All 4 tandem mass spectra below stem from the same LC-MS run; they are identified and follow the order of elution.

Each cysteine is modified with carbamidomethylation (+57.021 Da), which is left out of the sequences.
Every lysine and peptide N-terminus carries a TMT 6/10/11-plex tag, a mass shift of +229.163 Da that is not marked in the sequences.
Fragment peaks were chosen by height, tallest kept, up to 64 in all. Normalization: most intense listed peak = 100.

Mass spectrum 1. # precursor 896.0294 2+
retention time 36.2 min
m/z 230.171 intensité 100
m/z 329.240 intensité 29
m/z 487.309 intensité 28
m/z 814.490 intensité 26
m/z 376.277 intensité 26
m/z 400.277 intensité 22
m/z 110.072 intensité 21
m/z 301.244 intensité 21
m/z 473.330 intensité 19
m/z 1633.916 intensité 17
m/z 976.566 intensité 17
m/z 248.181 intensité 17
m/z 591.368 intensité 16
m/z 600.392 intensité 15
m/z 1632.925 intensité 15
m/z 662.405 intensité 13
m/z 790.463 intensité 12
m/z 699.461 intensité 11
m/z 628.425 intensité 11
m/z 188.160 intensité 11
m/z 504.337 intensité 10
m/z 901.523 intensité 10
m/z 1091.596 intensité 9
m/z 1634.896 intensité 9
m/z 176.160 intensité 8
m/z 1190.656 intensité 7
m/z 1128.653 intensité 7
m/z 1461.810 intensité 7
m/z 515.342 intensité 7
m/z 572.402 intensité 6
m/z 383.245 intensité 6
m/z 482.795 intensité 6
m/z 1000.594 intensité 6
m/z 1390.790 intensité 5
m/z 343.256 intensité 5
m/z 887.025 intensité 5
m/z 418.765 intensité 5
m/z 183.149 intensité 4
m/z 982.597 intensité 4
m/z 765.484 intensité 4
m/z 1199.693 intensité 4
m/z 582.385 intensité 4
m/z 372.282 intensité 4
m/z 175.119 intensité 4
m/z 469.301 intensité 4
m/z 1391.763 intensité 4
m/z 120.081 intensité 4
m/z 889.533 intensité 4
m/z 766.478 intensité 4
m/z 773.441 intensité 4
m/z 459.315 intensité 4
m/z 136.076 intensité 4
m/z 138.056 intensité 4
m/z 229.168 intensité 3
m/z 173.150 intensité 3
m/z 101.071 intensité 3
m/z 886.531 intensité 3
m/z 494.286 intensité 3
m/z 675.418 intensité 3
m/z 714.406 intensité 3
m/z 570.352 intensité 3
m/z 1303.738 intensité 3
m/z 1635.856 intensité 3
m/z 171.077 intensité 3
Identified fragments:
- y1, 376.277
- y2, 504.337
- y3, 591.368
- y4, 662.405
- y5, 790.463
- y6, 889.533
- y7, 976.566
- y8, 1091.596
- y9, 1190.656
- y10, 1303.738
- y11, 1390.790
- y12, 1461.810
- b1, 329.240
- b2, 400.277
- b3, 487.309
- b4, 600.392
- b5, 699.461
- b6, 814.490
- b7, 901.523
- b8, 1000.594
- b9, 1128.653
- b10, 1199.693
- y5-NH3, 773.441
- b3-H2O, 469.301
- b4-H2O, 582.385
- a1, 301.244
- a2, 372.282
- a3, 459.315
- a4, 572.402
- precursor-H2O^2, 886.531
- precursor-NH3^2, 887.025
- imm. Q, 101.071
- intact tag, 230.171
Putative IDs:
- VASIVDSVQASQK isolated at M+1, near certain
Modified residues: only the fixed ones
Cleavages seen: 12 of 12
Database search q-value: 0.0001
Organism: Homo sapiens

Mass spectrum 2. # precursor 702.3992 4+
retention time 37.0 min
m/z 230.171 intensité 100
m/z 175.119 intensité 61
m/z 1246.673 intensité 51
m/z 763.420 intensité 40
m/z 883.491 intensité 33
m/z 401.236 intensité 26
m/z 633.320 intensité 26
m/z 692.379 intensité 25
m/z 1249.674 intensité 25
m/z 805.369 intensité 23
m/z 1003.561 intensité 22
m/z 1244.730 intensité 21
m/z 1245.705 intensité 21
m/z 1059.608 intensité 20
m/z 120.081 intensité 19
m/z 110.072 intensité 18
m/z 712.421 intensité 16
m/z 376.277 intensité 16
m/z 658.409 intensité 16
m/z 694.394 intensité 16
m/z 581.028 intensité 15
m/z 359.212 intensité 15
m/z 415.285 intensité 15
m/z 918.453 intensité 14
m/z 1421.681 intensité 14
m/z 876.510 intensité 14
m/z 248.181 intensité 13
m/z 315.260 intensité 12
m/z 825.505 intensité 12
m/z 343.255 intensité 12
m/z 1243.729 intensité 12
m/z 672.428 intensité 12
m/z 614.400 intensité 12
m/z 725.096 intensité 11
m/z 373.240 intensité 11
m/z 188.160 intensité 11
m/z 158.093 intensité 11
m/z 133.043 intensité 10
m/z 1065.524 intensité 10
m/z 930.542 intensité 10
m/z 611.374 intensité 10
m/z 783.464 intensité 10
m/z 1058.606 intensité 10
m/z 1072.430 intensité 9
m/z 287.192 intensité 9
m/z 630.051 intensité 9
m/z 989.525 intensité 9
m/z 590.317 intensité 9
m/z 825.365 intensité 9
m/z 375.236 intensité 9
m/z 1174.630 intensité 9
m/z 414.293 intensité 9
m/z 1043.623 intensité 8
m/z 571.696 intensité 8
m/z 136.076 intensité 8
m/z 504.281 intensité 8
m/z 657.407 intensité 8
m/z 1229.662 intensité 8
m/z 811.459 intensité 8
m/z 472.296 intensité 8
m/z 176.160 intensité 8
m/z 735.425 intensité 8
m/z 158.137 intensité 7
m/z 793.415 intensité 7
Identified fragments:
- y1, 175.119
- y3, 375.236
- y4, 504.281
- y5, 633.320
- y7, 805.369
- y8, 918.453
- y9, 1065.524
- y12, 1421.681
- b1, 359.212
- b2, 472.296
- b3^2, 415.285
- b9^3, 581.028
- b10^3, 630.051
- b13^3, 725.096
- y1-NH3, 158.093
- imm. F, 120.081
- intact tag, 230.171
Putative IDs:
- ELKPTKPMQFLGDEETVR isolated at M+1, very likely
- ELKPTKPMQ[Deamidated]FLGDEETVR, long shot
Modified residues: only the fixed ones
Cleavages seen: 11 of 17
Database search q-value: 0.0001
Organism: Homo sapiens

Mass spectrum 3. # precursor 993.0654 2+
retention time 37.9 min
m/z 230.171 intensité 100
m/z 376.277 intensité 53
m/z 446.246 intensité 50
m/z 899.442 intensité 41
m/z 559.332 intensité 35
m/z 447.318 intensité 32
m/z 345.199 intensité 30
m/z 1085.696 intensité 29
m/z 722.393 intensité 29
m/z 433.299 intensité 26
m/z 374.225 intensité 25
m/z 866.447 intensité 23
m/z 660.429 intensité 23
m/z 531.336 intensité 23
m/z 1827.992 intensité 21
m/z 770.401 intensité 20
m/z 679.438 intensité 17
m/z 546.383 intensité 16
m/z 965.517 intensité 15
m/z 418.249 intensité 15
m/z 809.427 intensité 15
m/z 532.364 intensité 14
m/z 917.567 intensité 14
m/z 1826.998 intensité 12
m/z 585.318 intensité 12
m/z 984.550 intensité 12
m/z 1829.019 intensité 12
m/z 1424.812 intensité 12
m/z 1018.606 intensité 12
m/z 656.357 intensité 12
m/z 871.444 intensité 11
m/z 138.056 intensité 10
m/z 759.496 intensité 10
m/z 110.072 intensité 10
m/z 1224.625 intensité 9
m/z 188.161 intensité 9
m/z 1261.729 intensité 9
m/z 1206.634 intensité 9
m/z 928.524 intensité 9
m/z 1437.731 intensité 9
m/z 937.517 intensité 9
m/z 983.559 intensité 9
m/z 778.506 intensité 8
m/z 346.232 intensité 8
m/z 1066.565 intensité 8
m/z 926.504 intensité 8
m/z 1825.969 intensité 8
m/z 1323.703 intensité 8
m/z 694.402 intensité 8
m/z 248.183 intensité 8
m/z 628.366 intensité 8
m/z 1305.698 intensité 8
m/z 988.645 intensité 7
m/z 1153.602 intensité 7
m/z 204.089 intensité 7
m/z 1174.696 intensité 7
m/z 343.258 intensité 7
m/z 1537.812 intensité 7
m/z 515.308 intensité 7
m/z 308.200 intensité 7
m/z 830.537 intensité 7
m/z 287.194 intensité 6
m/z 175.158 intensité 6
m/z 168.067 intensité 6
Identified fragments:
- y1, 376.277
- y2, 447.318
- y3, 546.383
- y4, 660.429
- y5, 759.496
- y6, 830.537
- y7, 917.567
- y8, 1018.606
- y10, 1174.696
- y11, 1261.729
- y12, 1424.812
- b1, 345.199
- b2, 446.246
- b3, 559.332
- b4, 722.393
- b5, 809.427
- b6, 866.447
- b7, 965.517
- b8, 1066.565
- b9, 1153.602
- b10, 1224.625
- b11, 1323.703
- b12, 1437.731
- b10-H2O, 1206.634
- b11-H2O, 1305.698
- a2, 418.249
- a3, 531.336
- a4, 694.402
- a7, 937.517
- precursor-NH3^2, 983.559
- intact tag, 230.171
Putative IDs:
- DTIYSGVTSAVNVAK isolated at M+2, near certain
Modified residues: only the fixed ones
Cleavages seen: 14 of 14
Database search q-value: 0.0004
Organism: Homo sapiens

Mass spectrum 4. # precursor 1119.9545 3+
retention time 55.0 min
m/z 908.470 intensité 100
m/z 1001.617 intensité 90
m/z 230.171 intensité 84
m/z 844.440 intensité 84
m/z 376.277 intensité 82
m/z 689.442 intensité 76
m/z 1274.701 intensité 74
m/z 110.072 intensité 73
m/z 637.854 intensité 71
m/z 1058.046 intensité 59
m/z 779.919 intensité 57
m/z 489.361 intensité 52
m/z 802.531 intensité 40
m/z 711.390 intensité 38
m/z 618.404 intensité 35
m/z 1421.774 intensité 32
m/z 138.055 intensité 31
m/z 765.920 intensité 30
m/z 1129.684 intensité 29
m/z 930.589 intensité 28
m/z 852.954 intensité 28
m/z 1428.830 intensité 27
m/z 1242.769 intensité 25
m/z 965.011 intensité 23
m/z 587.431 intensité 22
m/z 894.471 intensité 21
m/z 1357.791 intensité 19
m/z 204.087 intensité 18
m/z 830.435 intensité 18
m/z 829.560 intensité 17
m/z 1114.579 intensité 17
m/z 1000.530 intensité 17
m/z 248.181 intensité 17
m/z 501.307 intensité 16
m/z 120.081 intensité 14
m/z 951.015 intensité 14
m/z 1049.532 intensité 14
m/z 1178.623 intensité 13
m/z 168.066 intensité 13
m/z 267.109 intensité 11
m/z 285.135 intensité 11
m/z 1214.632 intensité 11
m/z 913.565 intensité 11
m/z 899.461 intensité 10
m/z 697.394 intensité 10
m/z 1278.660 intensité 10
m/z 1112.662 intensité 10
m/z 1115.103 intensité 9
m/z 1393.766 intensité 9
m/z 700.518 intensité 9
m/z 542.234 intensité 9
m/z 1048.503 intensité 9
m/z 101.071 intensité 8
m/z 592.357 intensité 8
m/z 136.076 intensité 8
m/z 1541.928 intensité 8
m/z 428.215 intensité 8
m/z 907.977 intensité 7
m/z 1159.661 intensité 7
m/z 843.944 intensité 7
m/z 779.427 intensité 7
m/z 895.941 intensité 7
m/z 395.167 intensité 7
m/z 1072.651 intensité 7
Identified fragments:
- y1, 376.277
- y2, 489.361
- y3, 618.404
- y4, 689.442
- y5, 802.531
- y6, 930.589
- y8, 1129.684
- y9, 1242.769
- y10, 1357.791
- y11, 1428.830
- y12, 1541.928
- b1, 587.431
- b2, 700.518
- b3, 829.560
- b5^2, 501.307
- b6, 1072.651
- b8, 1274.701
- b8^2, 637.854
- b9, 1421.774
- b9^2, 711.390
- b10^2, 779.919
- b11^2, 844.440
- b12^2, 908.470
- b13^2, 965.011
- b14^2, 1000.530
- b15^2, 1058.046
- b16^2, 1114.579
- b17^2, 1178.623
- y6-NH3, 913.565
- y8-NH3, 1112.662
- b12-H2O^2, 899.461
- b15-NH3^2, 1049.532
- internal HE, 267.109
- internal FH, 285.135
- internal HEQ, 395.167
- internal QIAD, 428.215
- internal FHEQ, 542.234
- imm. Q, 101.071
- imm. H, 110.072
- imm. F, 120.081
- intact tag, 230.171
Putative IDs:
- KLEGDASDFHEQIADLQAQIAELK isolated at M+1, near certain
Modified residues: only the fixed ones
Cleavages seen: 21 of 23
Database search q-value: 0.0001
Organism: Homo sapiens

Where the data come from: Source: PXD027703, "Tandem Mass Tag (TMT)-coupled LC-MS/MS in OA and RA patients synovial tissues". The sample was taken from Homo sapiens. Quantitative proteomics comparing synovial tissue from rheumatoid arthritis and osteoarthritis patients undergoing joint replacement. Patient samples were pooled into three groups per disease, TMT-labelled, combined into one multiplex and fractionated by high pH reversed phase; each run is one fraction of the mixed sample. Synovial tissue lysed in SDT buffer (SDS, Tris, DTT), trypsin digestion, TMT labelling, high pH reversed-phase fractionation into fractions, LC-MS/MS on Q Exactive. Sample details: run type: fraction series; material: synovial tissue; mixed groups: rheumatoid arthritis pools and osteoarthritis pools; extract: high pH reversed-phase peptide fraction. The digestion used trypsin. Spectra were recorded on Q Exactive using HCD fragmentation.